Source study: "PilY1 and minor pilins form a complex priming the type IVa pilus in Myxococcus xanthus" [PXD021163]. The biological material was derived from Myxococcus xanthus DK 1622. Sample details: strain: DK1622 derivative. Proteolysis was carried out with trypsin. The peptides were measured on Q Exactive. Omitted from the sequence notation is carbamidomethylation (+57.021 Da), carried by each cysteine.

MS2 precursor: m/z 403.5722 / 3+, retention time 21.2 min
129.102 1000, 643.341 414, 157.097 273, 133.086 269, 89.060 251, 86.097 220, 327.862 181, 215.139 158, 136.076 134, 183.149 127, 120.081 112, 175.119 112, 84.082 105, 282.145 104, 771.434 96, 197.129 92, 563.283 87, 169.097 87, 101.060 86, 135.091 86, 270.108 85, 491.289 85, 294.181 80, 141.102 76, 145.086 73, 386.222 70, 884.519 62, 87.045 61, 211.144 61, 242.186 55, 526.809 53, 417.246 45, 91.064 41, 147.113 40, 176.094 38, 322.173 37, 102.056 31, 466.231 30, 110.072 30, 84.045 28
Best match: GVAPLKPELER 99%
PTMs: none
Chemical formula: C54H93N15O16
Monoisotopic mass: 1207.6925 Da
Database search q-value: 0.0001
From protein: Peptidase, M13 (Neprilysin) family (MXAN_3440, Q1D6T6)
Location: 149-159
Neutral mass: 1207.695 Da
Residues the ladder does not order: G1-V2, P7-E8, L9-E10
Annotated peaks:
- immonium E-H2O, 84.045
- immonium K-NH3, 84.082
- immonium L/I, 86.097
- immonium E, 102.056
- a_2, 129.102
- internal AP-CO, 141.102
- b_2, 157.097
- internal AP, 169.097
- y_1, 175.119
- internal PL-CO, 183.149
- internal PL, 211.144
- internal LK, 242.186
- y_5(2+), 322.173
- y_8(3+), 327.862
- y_6(2+), 386.222
- y_3, 417.246
- y_8(2+), 491.289
- y_9(2+), 526.809
- y_5, 643.341
- y_6, 771.434
- y_7, 884.519